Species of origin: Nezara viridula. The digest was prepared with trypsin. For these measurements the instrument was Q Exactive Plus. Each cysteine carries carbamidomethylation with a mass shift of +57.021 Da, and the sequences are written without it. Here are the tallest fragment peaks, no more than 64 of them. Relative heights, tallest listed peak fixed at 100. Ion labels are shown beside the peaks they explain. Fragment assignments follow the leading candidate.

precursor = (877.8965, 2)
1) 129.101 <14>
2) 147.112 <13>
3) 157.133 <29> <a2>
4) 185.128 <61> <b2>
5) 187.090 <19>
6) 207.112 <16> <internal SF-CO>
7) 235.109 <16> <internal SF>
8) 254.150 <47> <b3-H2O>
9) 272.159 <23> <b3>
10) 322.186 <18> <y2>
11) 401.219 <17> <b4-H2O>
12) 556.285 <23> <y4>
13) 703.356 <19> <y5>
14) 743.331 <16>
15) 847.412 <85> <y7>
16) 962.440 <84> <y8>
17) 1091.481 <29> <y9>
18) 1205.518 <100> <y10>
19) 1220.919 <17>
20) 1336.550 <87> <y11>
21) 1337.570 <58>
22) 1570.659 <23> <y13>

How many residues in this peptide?
The peptide has 15 residues.

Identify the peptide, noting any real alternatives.
1) ALSFMNEDGSFSFFR	99%

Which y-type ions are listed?
y2, y4, y5, y7, y8, y9, y10, y11 and y13.